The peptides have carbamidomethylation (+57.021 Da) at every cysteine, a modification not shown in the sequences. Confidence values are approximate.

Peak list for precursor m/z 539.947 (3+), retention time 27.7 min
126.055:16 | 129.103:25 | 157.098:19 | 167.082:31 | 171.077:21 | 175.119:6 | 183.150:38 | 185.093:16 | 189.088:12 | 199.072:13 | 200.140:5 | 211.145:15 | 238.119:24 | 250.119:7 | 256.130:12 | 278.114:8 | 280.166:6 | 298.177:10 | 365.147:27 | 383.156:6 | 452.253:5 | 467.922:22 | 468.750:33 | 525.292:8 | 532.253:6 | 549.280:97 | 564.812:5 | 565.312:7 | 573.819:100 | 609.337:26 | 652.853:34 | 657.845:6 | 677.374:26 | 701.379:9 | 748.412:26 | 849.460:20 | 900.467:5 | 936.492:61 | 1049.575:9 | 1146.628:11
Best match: ESPSAPISTAKPNYR, 99%
Intensity explained: 87%
Organism: Homo sapiens
Neutral mass: 1616.819 Da
Residues whose order the peaks leave open: E1-S2, P12-Y14
Peak assignments:
175.119	y1
549.280	y4
677.374	y5
748.412	y6
849.460	y7
936.492	y8
468.750	y8++
1049.575	y9
525.292	y9++
1146.628	y10
573.819	y10++
609.337	y11++
652.853	y12++
701.379	y13++
467.922	y13+++
532.253	y4-NH3
564.812	y10-H2O++
199.072	b2-H2O
383.156	b4-H2O
189.088	a2
157.098	internal-SP-CO
167.082	internal-SP-H2O
183.150	internal-PI-CO
185.093	internal-SP
200.140	internal-AK
211.145	internal-PI
238.119	internal-PSA-H2O
250.119	internal-NY-CO
256.130	internal-PSA
278.114	internal-NY
280.166	internal-PIS-H2O
298.177	internal-PIS
565.312	y10-H2O++ isotope

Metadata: The specimen is from Homo sapiens. Tandem mass spectra were obtained by HCD.